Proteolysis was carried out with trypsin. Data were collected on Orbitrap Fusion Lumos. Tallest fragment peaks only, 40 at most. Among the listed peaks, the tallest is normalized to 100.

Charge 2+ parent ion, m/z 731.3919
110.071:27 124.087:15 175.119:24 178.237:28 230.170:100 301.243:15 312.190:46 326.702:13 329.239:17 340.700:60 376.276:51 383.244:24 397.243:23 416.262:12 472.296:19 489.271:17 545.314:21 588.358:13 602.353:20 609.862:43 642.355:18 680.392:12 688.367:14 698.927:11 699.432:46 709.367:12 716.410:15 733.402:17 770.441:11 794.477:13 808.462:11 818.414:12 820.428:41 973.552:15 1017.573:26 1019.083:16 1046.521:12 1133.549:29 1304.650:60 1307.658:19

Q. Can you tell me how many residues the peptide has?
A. A total of 10 residues.

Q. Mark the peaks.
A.
- 175.119: y1 +R
- 416.262: y3 +QL
- 545.314: y4 +E
- 642.355: y5 +P
- 1133.549: y9
- 329.239: b1 +[+229.1629]-V
- 489.271: b2 +C[+57.0215]
- 602.353: b3 +L
- 733.402: b4 +M
- 820.428: b5 +S
- 1046.521: b7 +PE
- 301.243: a1
- 230.170: tag ion

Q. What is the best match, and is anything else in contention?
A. [+229.1629]-VC[+57.0215]LMSPEQLR
Estimated confidence: 0.99
Alternatives: nothing close

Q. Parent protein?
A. FAD-dependent oxidoreductase domain-containing protein 1 (FOXRED1, A0ABI7YWZ9), residues 226 to 235.